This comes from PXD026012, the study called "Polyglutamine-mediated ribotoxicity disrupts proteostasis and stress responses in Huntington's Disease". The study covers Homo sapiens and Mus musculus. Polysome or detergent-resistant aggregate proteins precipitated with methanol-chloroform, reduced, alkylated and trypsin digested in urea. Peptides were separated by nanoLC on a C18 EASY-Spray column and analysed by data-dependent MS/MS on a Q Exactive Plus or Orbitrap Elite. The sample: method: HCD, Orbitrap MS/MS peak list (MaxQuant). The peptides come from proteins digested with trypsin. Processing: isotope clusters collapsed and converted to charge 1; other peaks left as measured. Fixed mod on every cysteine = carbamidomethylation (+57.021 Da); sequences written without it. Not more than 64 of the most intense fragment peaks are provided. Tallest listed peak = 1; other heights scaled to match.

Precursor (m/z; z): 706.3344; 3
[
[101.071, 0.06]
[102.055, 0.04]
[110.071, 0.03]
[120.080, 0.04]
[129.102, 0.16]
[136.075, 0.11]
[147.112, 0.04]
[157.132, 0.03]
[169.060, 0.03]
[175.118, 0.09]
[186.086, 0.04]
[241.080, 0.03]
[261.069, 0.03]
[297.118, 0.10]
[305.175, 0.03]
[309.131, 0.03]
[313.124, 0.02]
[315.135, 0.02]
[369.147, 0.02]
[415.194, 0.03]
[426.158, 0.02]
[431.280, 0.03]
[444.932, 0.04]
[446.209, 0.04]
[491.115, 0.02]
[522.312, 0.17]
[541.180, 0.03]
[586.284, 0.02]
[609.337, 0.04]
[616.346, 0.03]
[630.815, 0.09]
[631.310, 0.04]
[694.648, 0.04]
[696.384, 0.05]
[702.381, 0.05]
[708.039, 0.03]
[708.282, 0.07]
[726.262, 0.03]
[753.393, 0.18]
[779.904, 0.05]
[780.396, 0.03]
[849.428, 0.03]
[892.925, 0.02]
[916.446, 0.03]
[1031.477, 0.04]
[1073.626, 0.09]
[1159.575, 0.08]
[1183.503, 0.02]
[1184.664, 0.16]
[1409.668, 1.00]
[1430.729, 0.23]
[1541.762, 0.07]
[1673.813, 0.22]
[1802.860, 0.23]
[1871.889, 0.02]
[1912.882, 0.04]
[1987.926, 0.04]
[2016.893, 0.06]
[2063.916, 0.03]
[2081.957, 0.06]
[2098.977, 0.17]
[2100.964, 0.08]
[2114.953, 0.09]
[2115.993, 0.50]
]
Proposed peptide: EGQEDQGLTKDYGSSPLHR
Probability correct: 99%
PTMs: none
Formula: C88H137N27O34
Calculated monoisotopic mass: 2115.9821 Da
Bonds covered: 14 of 18
From protein: Polypyrimidine tract-binding protein 1 (Ptbp1, P17225)
Protein positions: 443-461
What each peak is: 101.07 is immonium Q, 102.06 is a1+, 110.07 is immonium H, 136.08 is immonium Y, 169.06 is b2-H2O+, 175.12 is y1+, 297.12 is b3-H2O+, 305.18 is y5++, 315.14 is b3+, 426.16 is b4-H2O+, 522.31 is y4+, 541.18 is b5-H2O+, 609.34 is y5+, 630.82 is y11++, 696.38 is y6+, 726.26 is b7-H2O+, 753.39 is y7+, 779.90 is y14++, 892.93 is y16-H2O++, 916.45 is y8+, 1031.48 is y9+, 1159.58 is y10+, 1183.50 is b11-H2O+, 1430.73 is y13+, 1541.76 is y14-NH3+, 1673.81 is y15+, 1802.86 is y16+, 1912.88 is y17-H2O+, 1987.93 is y18+